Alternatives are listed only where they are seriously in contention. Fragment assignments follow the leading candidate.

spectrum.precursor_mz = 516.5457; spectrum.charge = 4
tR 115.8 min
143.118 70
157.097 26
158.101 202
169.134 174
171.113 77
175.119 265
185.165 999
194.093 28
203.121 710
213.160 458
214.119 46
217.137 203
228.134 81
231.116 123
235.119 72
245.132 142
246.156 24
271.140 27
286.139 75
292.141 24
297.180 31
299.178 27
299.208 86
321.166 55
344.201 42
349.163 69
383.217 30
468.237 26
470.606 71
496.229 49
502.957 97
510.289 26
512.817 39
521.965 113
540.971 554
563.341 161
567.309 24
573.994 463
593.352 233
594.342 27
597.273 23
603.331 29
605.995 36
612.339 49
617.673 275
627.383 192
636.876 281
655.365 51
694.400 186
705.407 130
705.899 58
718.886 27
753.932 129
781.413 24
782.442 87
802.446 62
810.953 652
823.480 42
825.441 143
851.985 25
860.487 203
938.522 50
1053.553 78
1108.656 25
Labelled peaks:
175.119: y1 +R
627.383: y5
512.817: y9^2
563.341: y10^2 +T
636.876: y11^2 +F
705.407: y12^2 +H
470.606: y12^3
753.932: y13^2 +P
502.957: y13^3
782.442: y14^2 +G
521.965: y14^3
810.953: y15^2 +G
540.971: y15^3
860.487: y16^2 +V
573.994: y16^3
617.673: y17^3 +M
655.365: y18^3 +L
213.160: b2 +VL
344.201: b3 +M
612.339: b12^2
823.480: y7-NH3
1108.656: y10-NH3
802.446: y15-NH3^2
603.331: b12-H2O^2
185.165: a2
143.118: int(IG-CO)
157.097: int(VG)
171.113: int(IG)
203.121: int(MV-CO)
214.119: int(VGG)
217.137: int(LM-CO)
231.116: int(MV)
235.119: int(PH)
245.132: int(LM)
292.141: int(GPH)
349.163: int(GGPH)
Interpretation: VLMVGGPHFTAIGRPLLER
Certainty: 99%
Modified residues: none
Chemical formula: C94H155N27O23S
Precursor error: +1.3 ppm
Intensity explained: 79%
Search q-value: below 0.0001
Species: Leishmania tarentolae
Observed mass: 2062.154 Da

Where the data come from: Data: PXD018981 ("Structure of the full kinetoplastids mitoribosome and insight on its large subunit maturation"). Species listed for the study: Leishmania tarentolae and Trypanosoma cruzi cruzi. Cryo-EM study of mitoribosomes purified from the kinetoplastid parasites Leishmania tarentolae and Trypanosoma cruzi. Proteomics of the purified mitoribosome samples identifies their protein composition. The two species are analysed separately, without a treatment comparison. Proteins were subjected to digestion with trypsin. Acquisition details: instrument Q Exactive, fragmentation HCD.